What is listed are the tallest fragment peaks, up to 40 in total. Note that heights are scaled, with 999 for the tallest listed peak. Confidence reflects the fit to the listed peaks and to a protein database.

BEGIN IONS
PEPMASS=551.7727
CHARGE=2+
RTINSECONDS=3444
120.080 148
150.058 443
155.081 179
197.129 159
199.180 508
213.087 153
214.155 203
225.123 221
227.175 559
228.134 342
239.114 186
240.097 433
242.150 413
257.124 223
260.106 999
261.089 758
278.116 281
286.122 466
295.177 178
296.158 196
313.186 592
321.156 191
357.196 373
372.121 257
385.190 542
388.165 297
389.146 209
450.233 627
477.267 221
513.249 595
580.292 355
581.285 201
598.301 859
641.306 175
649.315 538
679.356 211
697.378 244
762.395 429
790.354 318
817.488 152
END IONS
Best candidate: QLAPGMVQQM
Certainty: firm
Mods: none; Elemental formula: C46H79N13O14S2; Bond coverage: 5 of 9; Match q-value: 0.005; Order not shown by the fragments: Q1-L2, P4-M6, V7-Q8
Peak identities: y2-H2O 260.106, b6 598.301, y2-NH3 261.089, b5-NH3 450.233, internal PGMVQ 513.249, b3 313.186, internal PGMV 385.190, internal PGM 286.122, y1 150.058, b2 242.150, b6-H2O 580.292, internal VQ 228.134, y7 790.354, y3-H2O 388.165, y2 278.116, internal QQ 257.124, b2-NH3 225.123, b7-H2O 679.356, y3-NH3 389.146, a2 214.155, b3-NH3 296.158, internal PG 155.081, b3-H2O 295.177, internal PGMVQQ 641.306

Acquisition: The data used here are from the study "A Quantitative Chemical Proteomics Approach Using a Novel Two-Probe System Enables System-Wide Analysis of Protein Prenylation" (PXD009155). Species in the dataset: Homo sapiens and Mus musculus. Cleavage enzyme: trypsin. The instrument was Q Exactive.